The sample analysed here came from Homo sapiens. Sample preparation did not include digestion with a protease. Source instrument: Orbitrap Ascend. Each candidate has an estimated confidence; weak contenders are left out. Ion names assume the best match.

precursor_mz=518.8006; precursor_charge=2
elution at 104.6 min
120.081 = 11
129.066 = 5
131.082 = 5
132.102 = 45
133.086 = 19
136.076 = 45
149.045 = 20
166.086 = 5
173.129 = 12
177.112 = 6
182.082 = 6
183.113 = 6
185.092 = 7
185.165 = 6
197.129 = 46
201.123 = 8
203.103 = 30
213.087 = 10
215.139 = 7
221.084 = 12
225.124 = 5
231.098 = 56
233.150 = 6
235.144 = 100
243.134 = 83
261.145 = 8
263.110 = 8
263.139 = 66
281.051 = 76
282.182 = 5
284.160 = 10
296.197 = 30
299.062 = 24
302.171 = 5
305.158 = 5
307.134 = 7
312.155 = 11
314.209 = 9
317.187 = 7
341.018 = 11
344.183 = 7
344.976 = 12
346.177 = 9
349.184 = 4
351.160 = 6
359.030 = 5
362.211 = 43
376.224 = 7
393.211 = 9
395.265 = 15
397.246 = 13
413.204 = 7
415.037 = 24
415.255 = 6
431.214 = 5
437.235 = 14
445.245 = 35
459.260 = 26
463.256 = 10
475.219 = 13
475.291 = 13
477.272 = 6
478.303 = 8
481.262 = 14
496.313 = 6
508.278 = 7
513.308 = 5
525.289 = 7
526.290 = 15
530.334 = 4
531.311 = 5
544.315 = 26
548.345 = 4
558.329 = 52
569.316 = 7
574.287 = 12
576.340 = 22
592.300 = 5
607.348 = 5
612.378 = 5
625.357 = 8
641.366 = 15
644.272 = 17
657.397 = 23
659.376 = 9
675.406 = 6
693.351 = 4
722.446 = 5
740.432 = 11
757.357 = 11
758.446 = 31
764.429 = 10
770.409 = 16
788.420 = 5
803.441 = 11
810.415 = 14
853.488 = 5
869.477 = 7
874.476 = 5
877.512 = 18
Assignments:
132.102  y1
136.076  Imm-Y
235.144  a2
243.134  y2-H2O
261.145  y2
263.139  b2
284.160  TVT-H2O internal
296.197  VLT-H2O internal
302.171  TVT internal
314.209  VLT internal
344.183  y3-H2O
362.211  b3
376.224  YVL internal
415.255  LTVT internal
431.214  TVTE internal
475.291  b4
477.272  YVLT internal
548.345  a5
558.329  b5-H2O
576.340  b5
657.397  b6-H2O
675.406  b6
758.446  b7-H2O
Best hit: VYVLTVTEI
Confidence: 60%
Alternative assignments: VYVLTVTEL - 40%
Observed mass: 1035.587 Da